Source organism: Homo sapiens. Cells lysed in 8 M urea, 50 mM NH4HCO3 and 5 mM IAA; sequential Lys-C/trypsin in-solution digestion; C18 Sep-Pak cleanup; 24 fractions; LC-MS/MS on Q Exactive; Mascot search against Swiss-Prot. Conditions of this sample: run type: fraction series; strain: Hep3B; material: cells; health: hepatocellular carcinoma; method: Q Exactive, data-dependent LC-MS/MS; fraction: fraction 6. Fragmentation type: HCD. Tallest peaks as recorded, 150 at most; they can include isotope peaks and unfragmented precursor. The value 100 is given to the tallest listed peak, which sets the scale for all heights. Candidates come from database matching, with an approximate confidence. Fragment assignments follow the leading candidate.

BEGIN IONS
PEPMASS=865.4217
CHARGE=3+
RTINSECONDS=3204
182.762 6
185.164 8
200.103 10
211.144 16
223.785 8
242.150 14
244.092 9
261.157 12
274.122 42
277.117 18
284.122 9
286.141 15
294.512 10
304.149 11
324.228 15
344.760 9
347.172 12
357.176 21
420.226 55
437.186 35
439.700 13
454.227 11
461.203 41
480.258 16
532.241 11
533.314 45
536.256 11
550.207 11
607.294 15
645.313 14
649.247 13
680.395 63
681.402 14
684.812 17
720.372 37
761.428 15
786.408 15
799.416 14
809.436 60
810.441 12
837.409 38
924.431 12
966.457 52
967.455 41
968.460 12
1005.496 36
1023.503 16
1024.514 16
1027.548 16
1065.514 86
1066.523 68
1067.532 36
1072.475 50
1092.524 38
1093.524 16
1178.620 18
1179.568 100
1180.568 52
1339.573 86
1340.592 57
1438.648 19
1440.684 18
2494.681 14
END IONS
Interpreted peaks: 200.103 -> int AQ, 211.144 -> int PL, 242.150 -> b2, 244.092 -> int QD, 274.122 -> int LC[Carbamidomethyl], 277.117 -> int EF, 324.228 -> int PLI, 347.172 -> int FAQ, 357.176 -> b3, 420.226 -> y3, 454.227 -> b4, 533.314 -> y4, 680.395 -> b6, 681.402 -> b6 M+1, 761.428 -> y6, 809.436 -> b7, 810.441 -> b7 M+1, 1005.496 -> y8, 1027.548 -> b9, 1092.524 -> y9, 1093.524 -> y9 M+1, 1179.568 -> y10, 1180.568 -> y10 M+1, 1339.573 -> y11, 1438.648 -> y12
Top candidate: IQDPLIEFAQVC[Carbamidomethyl]SSDEDILC[Carbamidomethyl]LK as its M+1 isotope (0.90)
Modified residues: carbamidomethylation on C12 and carbamidomethylation on C20
Share of listed intensity explained: 47%
Measured neutral mass: 2593.243 Da (M+1 peak)